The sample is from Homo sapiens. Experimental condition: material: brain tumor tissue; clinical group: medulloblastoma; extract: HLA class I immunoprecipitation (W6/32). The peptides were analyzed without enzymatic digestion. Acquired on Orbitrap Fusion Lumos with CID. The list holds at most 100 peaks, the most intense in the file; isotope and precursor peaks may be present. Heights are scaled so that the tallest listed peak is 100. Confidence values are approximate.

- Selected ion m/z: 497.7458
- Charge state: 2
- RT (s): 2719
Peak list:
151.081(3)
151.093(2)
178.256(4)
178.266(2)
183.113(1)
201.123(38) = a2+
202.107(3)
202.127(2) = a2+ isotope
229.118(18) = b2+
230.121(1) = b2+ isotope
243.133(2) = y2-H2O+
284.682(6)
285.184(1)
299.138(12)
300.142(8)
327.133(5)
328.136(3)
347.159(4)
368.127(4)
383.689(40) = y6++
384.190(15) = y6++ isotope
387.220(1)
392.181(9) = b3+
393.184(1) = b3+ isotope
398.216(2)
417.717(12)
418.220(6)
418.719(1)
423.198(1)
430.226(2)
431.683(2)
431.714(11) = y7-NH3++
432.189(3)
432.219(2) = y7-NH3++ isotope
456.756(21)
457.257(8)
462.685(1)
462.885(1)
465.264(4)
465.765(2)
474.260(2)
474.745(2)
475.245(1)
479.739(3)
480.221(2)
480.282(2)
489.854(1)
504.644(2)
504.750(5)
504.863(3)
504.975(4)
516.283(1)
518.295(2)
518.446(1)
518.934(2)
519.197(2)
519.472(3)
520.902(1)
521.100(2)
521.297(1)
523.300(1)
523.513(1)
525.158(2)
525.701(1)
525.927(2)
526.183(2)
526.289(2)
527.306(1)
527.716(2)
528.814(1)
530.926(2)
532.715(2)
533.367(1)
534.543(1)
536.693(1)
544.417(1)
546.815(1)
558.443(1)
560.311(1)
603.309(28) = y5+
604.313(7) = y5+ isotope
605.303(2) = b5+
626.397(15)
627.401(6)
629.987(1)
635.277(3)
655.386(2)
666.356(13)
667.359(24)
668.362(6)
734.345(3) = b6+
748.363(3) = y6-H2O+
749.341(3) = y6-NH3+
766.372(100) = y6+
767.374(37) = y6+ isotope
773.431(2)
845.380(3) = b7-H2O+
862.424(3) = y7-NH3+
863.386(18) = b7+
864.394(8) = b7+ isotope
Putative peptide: DIYGREEL
Est. probability: 0.99
Error: +0.3 ppm
Intensity explained: 57%
Bond coverage: 5 of 7
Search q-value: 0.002
Taxon: Homo sapiens
Neutral mass: 993.477 Da